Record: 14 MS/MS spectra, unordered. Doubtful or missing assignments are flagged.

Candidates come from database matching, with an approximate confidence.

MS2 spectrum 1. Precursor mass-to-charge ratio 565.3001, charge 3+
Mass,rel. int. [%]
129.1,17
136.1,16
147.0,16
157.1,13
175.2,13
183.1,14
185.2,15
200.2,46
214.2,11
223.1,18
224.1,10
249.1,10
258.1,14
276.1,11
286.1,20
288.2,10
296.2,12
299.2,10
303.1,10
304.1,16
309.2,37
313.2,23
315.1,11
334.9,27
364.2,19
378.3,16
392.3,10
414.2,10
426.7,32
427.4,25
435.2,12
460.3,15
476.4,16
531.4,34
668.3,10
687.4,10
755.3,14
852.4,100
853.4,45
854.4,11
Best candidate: unknown
Measured neutral mass: 1692.878 Da

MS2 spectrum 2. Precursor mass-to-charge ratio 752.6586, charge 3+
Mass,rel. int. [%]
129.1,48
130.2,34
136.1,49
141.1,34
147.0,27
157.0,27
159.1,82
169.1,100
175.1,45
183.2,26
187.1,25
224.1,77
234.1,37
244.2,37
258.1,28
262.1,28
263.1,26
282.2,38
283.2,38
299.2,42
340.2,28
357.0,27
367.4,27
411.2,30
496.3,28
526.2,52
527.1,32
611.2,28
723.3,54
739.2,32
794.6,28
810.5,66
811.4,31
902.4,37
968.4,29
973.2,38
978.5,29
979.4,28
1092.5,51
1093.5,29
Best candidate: unknown
Measured neutral mass: 2254.954 Da

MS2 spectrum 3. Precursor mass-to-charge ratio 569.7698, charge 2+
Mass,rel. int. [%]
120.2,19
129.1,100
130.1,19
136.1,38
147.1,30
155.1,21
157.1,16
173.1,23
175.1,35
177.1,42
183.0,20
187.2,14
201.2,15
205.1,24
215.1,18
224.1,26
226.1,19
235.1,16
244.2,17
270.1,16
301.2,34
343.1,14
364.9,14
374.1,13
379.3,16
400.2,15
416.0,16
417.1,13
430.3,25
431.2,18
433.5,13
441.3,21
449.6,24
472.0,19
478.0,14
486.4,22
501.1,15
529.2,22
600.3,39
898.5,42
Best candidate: not identified
Measured neutral mass: 1137.525 Da

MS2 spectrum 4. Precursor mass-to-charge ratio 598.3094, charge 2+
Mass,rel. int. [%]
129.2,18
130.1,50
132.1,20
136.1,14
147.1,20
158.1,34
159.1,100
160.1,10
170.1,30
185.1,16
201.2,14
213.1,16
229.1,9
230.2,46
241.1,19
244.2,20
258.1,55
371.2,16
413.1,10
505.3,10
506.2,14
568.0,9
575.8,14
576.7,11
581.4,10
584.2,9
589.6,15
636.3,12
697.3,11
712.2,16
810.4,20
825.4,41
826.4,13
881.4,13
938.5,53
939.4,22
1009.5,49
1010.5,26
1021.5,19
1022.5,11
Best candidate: QEIILDKT[Phospho]R (95%)
Molecular formula: C48H87N14O19P
Monoisotopic mass: 1194.6010 Da
Mass error: +2.8 ppm
Cleavages seen: 4 of 8
Measured neutral mass: 1194.604 Da
Fragment ions: 158.1: y1-NH3, 230.2: a2, 241.1: b2-NH3, 258.1: b2, 371.2: b3, 589.6: precursor-H2O++, 712.2: y5, 825.4: y6, 826.4: y6 M+1, 938.5: y7, 939.4: y7 M+1, 1021.5: b8, 1022.5: b8 M+1

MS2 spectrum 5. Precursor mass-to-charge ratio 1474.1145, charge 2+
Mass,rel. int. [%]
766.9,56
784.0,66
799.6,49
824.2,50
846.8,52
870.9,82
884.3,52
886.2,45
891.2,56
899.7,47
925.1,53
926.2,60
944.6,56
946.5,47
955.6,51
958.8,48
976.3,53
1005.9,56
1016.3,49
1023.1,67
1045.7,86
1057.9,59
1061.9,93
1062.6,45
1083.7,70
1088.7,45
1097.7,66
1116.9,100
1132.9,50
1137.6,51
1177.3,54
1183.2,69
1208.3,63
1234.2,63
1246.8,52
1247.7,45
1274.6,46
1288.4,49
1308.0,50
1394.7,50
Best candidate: none found
Measured neutral mass: 2946.214 Da

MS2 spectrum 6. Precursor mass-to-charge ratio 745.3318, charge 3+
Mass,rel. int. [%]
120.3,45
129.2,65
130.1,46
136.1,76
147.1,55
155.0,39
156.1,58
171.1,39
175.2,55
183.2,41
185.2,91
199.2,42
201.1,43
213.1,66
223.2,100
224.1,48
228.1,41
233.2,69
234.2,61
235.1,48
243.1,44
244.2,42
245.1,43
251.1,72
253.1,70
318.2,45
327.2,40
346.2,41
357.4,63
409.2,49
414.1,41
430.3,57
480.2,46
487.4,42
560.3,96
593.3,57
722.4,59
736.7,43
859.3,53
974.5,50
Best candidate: no peptide assigned
Measured neutral mass: 2232.974 Da

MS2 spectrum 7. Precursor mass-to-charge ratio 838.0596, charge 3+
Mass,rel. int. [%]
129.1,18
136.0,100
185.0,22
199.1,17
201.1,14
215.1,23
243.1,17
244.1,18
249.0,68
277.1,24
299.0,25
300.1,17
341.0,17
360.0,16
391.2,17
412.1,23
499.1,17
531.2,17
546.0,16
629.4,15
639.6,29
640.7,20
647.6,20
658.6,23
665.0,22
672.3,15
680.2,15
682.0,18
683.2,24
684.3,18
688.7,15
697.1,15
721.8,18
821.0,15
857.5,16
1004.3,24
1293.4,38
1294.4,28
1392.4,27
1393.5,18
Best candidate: unknown
Measured neutral mass: 2511.157 Da

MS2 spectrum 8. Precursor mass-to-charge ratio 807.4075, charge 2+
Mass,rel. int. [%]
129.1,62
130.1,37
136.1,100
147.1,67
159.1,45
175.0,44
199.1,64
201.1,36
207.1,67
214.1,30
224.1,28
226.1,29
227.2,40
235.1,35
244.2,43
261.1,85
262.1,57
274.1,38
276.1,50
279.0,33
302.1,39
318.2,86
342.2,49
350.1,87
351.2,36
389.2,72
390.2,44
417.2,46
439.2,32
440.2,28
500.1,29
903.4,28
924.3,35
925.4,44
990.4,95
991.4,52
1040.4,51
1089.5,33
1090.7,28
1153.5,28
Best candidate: unidentified
Measured neutral mass: 1612.800 Da

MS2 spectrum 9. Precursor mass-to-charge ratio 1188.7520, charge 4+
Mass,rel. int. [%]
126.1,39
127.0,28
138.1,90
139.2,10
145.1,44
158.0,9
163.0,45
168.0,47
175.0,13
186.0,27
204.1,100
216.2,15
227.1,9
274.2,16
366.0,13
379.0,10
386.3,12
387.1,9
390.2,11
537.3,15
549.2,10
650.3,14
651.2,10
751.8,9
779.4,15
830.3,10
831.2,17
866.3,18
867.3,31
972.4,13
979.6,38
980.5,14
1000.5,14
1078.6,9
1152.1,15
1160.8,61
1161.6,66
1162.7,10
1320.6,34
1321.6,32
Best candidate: no confident match
Measured neutral mass: 4750.979 Da

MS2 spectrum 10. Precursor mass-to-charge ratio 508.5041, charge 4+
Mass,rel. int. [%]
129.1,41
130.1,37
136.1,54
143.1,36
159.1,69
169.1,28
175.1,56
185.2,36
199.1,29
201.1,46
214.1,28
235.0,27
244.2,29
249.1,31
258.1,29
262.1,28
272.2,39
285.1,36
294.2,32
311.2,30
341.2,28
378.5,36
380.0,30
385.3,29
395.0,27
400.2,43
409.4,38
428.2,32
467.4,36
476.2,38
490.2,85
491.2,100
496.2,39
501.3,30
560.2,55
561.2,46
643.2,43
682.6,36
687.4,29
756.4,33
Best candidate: unidentified
Measured neutral mass: 2029.987 Da

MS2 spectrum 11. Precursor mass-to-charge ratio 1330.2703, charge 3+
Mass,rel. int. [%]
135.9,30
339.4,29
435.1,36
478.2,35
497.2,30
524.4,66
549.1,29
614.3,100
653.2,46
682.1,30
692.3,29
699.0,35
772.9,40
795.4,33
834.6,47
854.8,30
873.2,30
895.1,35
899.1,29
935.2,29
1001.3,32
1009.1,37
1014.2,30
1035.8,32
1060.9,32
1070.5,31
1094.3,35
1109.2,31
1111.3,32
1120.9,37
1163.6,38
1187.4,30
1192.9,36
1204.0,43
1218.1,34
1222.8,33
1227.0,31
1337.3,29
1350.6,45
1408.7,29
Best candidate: no reliable match
Measured neutral mass: 3987.789 Da

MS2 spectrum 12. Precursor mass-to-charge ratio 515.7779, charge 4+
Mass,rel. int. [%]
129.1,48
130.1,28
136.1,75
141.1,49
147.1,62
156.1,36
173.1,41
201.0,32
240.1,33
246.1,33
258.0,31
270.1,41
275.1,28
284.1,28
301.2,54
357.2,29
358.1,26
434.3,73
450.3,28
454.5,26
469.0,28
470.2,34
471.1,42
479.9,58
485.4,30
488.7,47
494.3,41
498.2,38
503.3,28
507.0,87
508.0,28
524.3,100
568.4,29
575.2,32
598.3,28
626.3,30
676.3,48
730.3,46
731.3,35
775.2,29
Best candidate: not identified
Measured neutral mass: 2059.082 Da

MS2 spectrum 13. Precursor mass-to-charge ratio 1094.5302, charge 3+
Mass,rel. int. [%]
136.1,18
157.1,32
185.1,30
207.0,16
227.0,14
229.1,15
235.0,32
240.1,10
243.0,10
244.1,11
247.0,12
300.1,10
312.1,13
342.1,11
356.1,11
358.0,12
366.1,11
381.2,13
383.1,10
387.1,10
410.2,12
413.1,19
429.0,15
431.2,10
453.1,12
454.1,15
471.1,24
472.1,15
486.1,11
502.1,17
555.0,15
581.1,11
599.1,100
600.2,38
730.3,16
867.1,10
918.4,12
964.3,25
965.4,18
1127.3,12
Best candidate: unidentified
Measured neutral mass: 3280.569 Da

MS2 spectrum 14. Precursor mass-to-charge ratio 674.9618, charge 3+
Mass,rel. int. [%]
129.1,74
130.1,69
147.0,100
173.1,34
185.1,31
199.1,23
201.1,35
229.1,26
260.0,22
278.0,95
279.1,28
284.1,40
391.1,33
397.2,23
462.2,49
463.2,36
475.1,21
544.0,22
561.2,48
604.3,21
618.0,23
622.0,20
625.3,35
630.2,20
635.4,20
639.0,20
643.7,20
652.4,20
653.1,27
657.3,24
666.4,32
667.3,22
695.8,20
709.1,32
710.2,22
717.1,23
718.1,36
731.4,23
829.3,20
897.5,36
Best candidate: no reliable match
Measured neutral mass: 2021.864 Da

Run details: Species: Mus musculus. The instrument in this experiment was Orbitrap Fusion Lumos. Fragment masses are of low resolution, good to about 0.5 m/z.